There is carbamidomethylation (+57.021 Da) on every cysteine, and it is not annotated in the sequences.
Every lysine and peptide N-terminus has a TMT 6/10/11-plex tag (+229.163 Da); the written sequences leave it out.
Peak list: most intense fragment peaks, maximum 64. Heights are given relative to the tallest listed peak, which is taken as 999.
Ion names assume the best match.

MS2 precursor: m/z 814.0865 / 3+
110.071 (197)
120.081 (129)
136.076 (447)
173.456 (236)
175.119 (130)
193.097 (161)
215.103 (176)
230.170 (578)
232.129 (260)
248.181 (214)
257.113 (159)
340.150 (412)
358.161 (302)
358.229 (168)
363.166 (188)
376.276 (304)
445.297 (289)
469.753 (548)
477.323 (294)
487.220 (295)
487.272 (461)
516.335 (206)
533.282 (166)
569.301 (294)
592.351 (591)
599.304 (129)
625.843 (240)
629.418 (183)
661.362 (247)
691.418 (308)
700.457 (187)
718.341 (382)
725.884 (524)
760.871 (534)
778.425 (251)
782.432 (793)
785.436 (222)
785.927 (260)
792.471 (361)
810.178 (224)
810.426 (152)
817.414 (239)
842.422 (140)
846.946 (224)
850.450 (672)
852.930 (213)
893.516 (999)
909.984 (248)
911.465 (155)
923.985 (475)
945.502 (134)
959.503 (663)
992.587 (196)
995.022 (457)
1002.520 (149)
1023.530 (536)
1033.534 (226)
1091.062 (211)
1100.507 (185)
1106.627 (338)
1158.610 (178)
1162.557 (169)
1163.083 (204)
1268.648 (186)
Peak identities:
b11++ 850.450
b13++ 959.503
tag ion 230.170
b15++ 1023.530
b12++ 923.985
b2 487.272
b14++ 995.022
Imm-Y 136.076
b10++ 785.927
y2 232.129
int AAGY 363.166
b8 1100.507
y2-NH3 215.103
b1 358.229
b6 842.422
Imm-F 120.081
Proposed sequence: QEPGSNEEIKEFAAGYNV
Confidence in the match: 0.99
Close rivals: none
Mods: only the fixed ones; Formula: C102[13C]8H168N24[15N]2O36; Calculated mass: 2439.2324 Da; Mass error: +2.2 ppm; Intensity explained: 30%; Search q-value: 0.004; Protein: Phospholipid hydroperoxide glutathione peroxidase GPX4 (GPX4, P36969); Location: 108-125; Taxon: Homo sapiens; Peptide ends: one end was not made by the enzyme; Order not fixed by the main ion series: P3-N6, I9-K10, N17-V18

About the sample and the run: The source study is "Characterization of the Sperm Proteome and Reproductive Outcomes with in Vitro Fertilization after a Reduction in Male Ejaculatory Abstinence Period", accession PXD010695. This sample is of Homo sapiens origin. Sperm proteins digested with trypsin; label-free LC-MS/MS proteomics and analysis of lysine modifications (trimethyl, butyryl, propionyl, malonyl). Sample details: material: sperm from semen; clinical group: normal. Peptides were produced with trypsin as the protease. Instrument = Orbitrap Fusion; fragmentation = HCD.